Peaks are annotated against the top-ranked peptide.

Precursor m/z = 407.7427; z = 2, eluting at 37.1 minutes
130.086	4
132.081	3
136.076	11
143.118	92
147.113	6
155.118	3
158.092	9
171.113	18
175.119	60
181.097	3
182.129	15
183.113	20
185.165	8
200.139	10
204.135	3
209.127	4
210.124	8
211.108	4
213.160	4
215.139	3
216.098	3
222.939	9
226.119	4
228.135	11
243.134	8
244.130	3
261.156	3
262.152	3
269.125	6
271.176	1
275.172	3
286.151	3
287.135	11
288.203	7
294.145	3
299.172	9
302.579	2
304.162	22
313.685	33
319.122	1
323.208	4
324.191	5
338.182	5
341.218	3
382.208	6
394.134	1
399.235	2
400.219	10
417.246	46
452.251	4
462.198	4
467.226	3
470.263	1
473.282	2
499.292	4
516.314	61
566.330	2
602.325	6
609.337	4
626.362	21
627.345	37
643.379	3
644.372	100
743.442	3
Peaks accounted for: 175.119 [y1+ +R] | 304.162 [y2+ +E] | 417.246 [y3+ +L] | 516.314 [y4+ +V] | 644.372 [y5+ +Q] | 743.442 [y6+ +V] | 171.113 [b2+ +AV] | 299.172 [b3+ +Q] | 158.092 [y1-NH3+] | 286.151 [y2-H2O+] | 287.135 [y2-NH3+] | 399.235 [y3-H2O+] | 400.219 [y3-NH3+] | 499.292 [y4-NH3+] | 626.362 [y5-H2O+] | 627.345 [y5-NH3+] | 313.685 [y5-H2O++] | 143.118 [a2+] | 271.176 [a3+] | 185.165 [VL-CO internal] | 200.139 [VQ-CO internal] | 213.160 [VL internal] | 215.139 [LE-CO internal] | 228.135 [VQ internal] | 243.134 [LE internal] | 341.218 [QVL internal] | 470.263 [QVLE internal]
Possible peptides:
* AVQVLER: secure
Mods: none
Calculated monoisotopic mass: 813.4709 Da
Mass error: -0.0 ppm
Intensity explained: 77%
Backbone bonds with an ion: 6 of 6
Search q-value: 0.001
Neutral mass: 813.471 Da
Residues the ladder does not order: none

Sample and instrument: The sample analysed here came from Cajanus cajan. Conditions of this sample: material: leaf. Protease used: trypsin. Instrument of acquisition: Q Exactive HF.